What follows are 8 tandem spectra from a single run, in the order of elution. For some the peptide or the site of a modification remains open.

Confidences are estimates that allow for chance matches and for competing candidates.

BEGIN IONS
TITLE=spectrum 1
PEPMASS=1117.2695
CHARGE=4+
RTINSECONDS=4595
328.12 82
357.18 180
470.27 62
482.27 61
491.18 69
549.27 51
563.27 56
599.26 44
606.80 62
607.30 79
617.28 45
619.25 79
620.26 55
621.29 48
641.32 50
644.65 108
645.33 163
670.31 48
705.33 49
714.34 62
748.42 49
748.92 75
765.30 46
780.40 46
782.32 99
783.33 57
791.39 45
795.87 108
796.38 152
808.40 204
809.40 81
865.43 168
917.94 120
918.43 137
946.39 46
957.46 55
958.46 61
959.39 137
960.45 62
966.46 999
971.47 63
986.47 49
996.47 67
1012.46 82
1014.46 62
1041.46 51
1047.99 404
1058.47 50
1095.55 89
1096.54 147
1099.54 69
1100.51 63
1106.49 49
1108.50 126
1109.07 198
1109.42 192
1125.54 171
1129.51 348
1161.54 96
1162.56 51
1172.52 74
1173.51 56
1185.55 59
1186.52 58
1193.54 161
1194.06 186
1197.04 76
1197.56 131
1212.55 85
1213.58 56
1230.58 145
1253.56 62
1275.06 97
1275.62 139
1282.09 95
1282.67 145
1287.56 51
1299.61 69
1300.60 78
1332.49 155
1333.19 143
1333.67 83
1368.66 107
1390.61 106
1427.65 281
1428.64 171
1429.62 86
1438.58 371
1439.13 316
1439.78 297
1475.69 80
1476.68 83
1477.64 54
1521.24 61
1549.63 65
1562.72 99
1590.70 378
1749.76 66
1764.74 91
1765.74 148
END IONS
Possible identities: {"RVPEYYGPYSSQYPDDYQYYPPGVRPESIC(+57.02)SMPAYDR": "90%"}
Precursor mass error: +16.9 ppm; Explained intensity: 41%; Order not shown by the fragments: R1-E4, P8-Y9, P14-Y17, P22-R25, P26-M32, P33-R37
Fragment matches: 482.27 b4, 491.18 internal YPDD, 563.27 b9^2, 606.80 b10^2, 607.30 b10^2 iso1, 621.29 y5, 644.65 y17^3, 645.33 b5, 705.33 b12-H2O^2, 714.34 b12^2, 791.39 b6-NH3, 795.87 b13^2, 796.38 b13^2 iso1, 808.40 b6, 865.43 b7, 917.94 y16^2, 957.46 y17-H2O^2, 966.46 y17^2, 1014.46 b25^3, 1047.99 y18^2, 1108.50 b9-NH3, 1125.54 b9, 1129.51 y19^2, 1186.52 b19^2, 1193.54 y20^2, 1212.55 b10, 1299.61 b11, 1427.65 b12, 1429.62 y24-H2O^2, 1590.70 b13

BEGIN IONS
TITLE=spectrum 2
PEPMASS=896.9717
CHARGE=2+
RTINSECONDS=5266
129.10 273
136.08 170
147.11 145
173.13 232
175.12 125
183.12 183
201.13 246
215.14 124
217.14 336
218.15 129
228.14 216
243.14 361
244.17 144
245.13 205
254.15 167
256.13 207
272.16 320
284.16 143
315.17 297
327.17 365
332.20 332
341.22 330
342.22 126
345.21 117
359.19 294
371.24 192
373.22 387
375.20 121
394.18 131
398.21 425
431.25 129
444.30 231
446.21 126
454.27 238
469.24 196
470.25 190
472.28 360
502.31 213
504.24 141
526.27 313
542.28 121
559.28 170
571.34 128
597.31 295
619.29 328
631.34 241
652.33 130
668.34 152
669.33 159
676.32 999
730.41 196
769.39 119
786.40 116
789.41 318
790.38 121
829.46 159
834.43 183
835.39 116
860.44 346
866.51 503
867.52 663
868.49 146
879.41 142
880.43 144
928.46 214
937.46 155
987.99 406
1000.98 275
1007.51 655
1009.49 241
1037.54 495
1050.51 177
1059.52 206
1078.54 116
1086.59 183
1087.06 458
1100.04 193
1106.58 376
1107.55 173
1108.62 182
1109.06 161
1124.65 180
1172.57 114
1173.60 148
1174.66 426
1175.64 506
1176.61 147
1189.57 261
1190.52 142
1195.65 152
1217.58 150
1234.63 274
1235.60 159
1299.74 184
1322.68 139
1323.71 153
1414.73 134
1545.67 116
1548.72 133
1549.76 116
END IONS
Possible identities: {"MISNLQVFAIGPQC(+57.02)SK": "99%"}
Precursor mass error: +15.4 ppm; Explained intensity: 26%; Order not shown by the fragments: M1-I2, S3-N4, P12-Q13, C14-S15
Fragment matches: 129.10 y1-H2O, 147.11 y1, 217.14 a2, 245.13 b2, 315.17 internal ISN, 341.22 internal LQV, 375.20 internal QVF, 394.18 y3, 446.21 b4, 559.28 b5, 619.29 y5, 669.33 b6-H2O, 676.32 y6, 769.39 b7-NH3, 789.41 y7, 860.44 y8, 1007.51 y9, 1106.58 y10, 1174.66 b11, 1234.63 y11

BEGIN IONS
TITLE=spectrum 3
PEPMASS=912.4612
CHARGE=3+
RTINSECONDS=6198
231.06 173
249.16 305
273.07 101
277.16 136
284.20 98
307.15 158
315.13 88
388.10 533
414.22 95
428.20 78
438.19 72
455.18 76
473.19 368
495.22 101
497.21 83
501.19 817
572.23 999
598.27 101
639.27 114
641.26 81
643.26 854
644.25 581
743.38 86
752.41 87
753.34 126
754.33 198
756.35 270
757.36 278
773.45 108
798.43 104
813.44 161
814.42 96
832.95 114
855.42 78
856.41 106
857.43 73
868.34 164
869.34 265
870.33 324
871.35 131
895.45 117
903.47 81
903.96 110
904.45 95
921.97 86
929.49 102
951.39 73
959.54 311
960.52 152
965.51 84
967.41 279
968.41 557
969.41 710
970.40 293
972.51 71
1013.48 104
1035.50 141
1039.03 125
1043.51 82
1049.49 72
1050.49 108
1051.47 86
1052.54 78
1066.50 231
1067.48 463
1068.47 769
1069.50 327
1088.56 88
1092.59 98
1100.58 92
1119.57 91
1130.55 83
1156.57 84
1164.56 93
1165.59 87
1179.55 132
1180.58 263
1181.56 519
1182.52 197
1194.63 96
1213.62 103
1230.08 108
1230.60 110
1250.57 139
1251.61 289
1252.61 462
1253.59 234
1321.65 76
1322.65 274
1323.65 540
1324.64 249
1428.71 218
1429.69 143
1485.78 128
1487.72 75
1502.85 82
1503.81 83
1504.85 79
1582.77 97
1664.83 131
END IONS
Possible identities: {"YLAEWMVHGYPSENVWELDLKR": "60%", "other": "40%"}
Fragment matches: 249.16 a2, 277.16 b2, 743.38 y12^2, 773.45 y6, 921.97 y15^2, 959.54 y7, 1069.50 b9-H2O, 1230.08 y20^2, 1250.57 b10, 1485.78 y12

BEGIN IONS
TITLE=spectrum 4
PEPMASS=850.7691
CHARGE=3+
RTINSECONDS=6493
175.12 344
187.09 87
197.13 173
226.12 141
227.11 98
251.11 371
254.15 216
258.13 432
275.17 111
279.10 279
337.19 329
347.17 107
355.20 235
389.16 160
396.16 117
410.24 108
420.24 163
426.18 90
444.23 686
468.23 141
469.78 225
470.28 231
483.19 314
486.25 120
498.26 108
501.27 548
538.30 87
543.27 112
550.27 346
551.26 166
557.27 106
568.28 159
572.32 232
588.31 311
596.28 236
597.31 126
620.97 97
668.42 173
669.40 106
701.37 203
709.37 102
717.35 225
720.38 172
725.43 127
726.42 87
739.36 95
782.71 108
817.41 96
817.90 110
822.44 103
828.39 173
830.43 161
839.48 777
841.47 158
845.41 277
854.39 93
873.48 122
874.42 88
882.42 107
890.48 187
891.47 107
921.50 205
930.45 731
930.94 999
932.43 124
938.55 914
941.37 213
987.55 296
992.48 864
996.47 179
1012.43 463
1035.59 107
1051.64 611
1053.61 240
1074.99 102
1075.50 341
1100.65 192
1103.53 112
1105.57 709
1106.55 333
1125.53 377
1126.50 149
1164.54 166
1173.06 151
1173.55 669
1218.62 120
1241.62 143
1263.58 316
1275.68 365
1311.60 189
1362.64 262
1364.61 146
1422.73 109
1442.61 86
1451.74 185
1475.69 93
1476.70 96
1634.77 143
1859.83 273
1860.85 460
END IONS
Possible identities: {"EANLEPGYPQPLTSYGLGIPYDR": "90%"}
Precursor mass error: +16.3 ppm; Explained intensity: 7%; Order not shown by the fragments: E1-E5, P6-Y8, P9-L12, T13-Y15, G16-L17, G18-I19, Y21-D22
Fragment matches: 175.12 y1, 227.11 y3^2, 550.27 y4, 557.27 b5, 720.38 y6, 830.43 y15-NH3^2, 874.42 b8, 890.48 y8, 1241.62 y11
Further peaks fit a co-eluting peptide: DYFGLLFQESPEQK/2 at m/z 850.92, with 275.17 y2, 279.10 b2, 483.19 b4, 501.27 y4, 588.31 y5, 596.28 b5, 709.37 b6, 717.35 y6, 845.41 y7, 992.48 y8, 1105.57 y9, 1275.68 y11

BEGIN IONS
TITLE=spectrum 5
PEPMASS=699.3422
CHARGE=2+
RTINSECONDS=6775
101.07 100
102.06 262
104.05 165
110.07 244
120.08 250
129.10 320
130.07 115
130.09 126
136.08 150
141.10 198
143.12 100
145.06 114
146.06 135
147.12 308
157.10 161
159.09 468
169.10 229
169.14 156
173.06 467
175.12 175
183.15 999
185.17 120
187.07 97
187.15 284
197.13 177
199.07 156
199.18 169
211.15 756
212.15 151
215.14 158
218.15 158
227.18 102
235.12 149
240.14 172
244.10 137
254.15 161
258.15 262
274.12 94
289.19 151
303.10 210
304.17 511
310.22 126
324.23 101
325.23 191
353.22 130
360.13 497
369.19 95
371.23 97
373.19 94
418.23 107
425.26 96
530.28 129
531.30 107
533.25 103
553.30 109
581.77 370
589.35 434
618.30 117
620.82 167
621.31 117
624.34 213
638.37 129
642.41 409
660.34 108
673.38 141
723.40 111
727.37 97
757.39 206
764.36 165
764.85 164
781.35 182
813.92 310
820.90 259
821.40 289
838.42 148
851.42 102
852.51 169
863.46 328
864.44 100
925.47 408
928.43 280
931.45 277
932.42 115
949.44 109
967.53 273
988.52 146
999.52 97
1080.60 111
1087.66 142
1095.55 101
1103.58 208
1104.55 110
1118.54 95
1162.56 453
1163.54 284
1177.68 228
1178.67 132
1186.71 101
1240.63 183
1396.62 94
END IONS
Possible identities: {"(+42.01)-MEGLSDVASFATK": "90%"}
Precursor mass error: +11.0 ppm; Explained intensity: 17%; Order not shown by the fragments: M1-E2, S9-K13
Fragment matches: 102.06 imm. E, 104.05 imm. M, 120.08 imm. F, 129.10 y1-H2O, 130.09 y1-NH3, 146.06 a1, 303.10 b2, 360.13 b3, 553.30 y5, 624.34 y6, 723.40 y7, 821.40 y8-NH3, 838.42 y8, 925.47 y9, 1095.55 y11

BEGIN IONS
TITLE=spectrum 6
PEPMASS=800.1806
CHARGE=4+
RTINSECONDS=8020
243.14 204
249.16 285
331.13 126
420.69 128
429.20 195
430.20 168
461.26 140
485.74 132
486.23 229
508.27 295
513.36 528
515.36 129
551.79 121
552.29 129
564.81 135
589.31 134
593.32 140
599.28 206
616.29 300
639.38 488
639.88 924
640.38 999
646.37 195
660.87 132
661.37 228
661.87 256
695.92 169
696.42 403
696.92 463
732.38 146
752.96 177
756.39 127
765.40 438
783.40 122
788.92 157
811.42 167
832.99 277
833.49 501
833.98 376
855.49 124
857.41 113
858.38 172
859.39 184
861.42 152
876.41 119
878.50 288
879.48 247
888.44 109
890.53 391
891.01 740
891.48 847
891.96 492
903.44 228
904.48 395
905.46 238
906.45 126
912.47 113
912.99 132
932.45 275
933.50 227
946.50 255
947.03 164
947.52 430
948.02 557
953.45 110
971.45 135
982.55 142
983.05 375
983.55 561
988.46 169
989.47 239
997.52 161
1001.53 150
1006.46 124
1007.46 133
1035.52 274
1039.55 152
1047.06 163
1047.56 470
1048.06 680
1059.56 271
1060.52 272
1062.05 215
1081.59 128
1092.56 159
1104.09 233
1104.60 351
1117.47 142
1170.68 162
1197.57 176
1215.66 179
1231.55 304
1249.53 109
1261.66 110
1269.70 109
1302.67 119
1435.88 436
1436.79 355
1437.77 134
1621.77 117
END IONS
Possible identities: {"GRPEPLDLHLGMFLPTLLHQATAEQQER": "90%"}
Precursor mass error: +15.0 ppm; Explained intensity: 13%; Order not shown by the fragments: R2-D7, L8-H9, M12-F13, P15-L18, T22-R28
Fragment matches: 508.27 b9^2, 564.81 b10^2, 593.32 b11^2, 599.28 y10^2, 732.38 b13^2, 765.40 b7, 788.92 b14^2, 811.42 y14^2, 861.42 y7, 932.45 y8, 997.52 b9-H2O, 1035.52 y18^2, 1047.56 y27^3, 1060.52 y9, 1197.57 y10

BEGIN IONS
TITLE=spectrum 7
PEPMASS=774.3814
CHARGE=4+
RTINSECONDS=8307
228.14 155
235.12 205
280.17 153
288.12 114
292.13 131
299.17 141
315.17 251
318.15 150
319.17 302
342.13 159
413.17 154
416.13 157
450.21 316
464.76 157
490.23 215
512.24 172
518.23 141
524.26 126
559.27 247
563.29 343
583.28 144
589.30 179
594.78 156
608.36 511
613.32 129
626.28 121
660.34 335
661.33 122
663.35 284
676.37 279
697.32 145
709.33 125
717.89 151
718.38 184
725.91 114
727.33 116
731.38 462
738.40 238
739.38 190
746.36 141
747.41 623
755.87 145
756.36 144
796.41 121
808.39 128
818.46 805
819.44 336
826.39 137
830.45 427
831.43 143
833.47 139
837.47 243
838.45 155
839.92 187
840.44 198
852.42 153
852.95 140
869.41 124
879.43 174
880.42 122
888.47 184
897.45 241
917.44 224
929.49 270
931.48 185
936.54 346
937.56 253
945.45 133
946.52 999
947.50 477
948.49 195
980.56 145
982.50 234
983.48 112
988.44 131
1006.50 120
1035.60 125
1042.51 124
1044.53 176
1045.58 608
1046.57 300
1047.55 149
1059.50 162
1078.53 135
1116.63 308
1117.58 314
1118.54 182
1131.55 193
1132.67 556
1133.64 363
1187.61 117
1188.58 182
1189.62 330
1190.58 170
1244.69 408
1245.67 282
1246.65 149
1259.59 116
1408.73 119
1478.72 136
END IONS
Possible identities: {"SNFEPFFMMIATPAPHSPWTAAPQYQK": "60%", "other": "40%"}
Fragment matches: 663.35 y5, 755.87 y13^2, 839.92 y15^2, 888.47 y8-H2O, 917.44 y17-NH3^2, 982.50 y18^2, 1189.62 y10, 1259.59 y11-NH3

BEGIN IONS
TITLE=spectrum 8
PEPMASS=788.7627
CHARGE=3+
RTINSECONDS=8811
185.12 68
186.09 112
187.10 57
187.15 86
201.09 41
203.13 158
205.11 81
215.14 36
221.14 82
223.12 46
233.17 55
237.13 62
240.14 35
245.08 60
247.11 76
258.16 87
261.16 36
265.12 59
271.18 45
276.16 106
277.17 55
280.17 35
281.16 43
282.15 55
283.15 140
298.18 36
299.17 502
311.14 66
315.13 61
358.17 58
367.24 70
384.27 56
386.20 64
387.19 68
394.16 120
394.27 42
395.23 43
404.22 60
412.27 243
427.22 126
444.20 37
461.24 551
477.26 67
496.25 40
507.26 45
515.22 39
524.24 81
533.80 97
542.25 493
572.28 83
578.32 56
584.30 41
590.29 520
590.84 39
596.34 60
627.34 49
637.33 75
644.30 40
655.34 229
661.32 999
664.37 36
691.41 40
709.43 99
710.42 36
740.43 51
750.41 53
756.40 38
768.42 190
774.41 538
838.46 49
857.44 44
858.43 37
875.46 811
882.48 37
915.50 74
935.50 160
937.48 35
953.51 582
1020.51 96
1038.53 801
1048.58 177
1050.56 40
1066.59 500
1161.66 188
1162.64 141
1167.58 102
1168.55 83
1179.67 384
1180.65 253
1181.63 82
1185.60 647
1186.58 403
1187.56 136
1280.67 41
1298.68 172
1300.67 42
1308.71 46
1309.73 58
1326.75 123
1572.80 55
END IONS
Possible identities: {"QGLLPSLEDLLFYTIAEGQEK": "99%"}
Precursor mass error: +17.0 ppm; Explained intensity: 74%; Order not shown by the fragments: Q1-G2, L4-S6, E8-D9, E20-K21
Fragment matches: 186.09 b2, 187.15 internal TI-CO, 201.09 internal AE, 215.14 internal TI, 237.13 internal YT-CO, 245.08 internal ED, 247.11 internal YT-H2O, 265.12 internal YT, 271.18 a3, 276.16 y2, 280.17 internal LPS-H2O, 281.16 b3-H2O, 282.15 b3-NH3, 283.15 internal FY-CO, 298.18 internal LPS, 299.17 b3, 311.14 internal FY, 358.17 internal LED, 387.19 y3-NH3, 395.23 b4-NH3, 404.22 y3, 427.22 internal PSLE, 461.24 y4, 542.25 internal PSLED, 572.28 y5-H2O, 584.30 y10-H2O^2, 590.29 y5, 596.34 b6, 644.30 y6-NH3, 655.34 internal PSLEDL, 661.32 y6, 709.43 b7, 756.40 y7-H2O, 774.41 y7, 857.44 y8-H2O, 858.43 y8-NH3, 875.46 y8, 935.50 b9-H2O, 953.51 b9, 1020.51 y9-H2O, 1038.53 y9, 1048.58 b10-H2O, 1066.59 b10, 1161.66 b11-H2O, 1162.64 b11-NH3, 1167.58 y10-H2O, 1179.67 b11, 1185.60 y10, 1280.67 y11-H2O, 1298.68 y11, 1309.73 b12-NH3, 1326.75 b12

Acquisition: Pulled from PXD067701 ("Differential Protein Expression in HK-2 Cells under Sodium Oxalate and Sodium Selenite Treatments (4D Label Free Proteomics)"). organism=Homo sapiens. The sample: strain: HK-2; material: cells. The digest was prepared with trypsin. Spectra were acquired by HCD fragmentation; the instrument was Q Exactive.